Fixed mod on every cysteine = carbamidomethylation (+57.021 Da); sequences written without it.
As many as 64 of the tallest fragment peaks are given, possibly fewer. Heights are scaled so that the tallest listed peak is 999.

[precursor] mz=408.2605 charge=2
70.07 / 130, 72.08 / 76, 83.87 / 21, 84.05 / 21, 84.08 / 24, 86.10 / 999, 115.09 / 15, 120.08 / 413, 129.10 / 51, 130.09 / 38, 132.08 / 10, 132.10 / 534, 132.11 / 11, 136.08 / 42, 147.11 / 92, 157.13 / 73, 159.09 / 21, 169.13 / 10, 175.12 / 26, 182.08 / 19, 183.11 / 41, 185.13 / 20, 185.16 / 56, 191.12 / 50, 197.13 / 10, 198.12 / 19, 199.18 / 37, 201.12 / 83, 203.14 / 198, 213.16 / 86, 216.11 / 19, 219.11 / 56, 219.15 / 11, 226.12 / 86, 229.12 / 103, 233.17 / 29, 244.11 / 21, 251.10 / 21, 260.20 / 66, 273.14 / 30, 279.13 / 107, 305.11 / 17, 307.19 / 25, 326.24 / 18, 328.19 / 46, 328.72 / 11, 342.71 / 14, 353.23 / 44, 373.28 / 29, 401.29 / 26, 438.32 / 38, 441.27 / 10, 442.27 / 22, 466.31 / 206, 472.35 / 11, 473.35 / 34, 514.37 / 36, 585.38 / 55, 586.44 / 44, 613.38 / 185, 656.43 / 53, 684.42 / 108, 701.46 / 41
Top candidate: RPVIFAL (prob. 65%)
Identified fragments:
ion	m/z
Imm-L/I	86.10
y1	132.10
Imm-F	120.08
b4	466.31
y2	203.14
b5	613.38
Imm-P	70.07
b6	684.42
internal VI	213.16
Imm-V	72.08
internal FA	219.11
internal VI-CO	185.16
a6	656.43
internal FA-CO	191.12
b3	353.23
a4	438.32
b5^2+	307.19
y2-H2O	185.13
b6^2+	342.71
internal PV-CO	169.13
internal PV	197.13

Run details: Material from Psylliodes chrysocephalus was analysed. The proteins underwent trypsin digestion. Instrument: Q Exactive (fragmentation by HCD).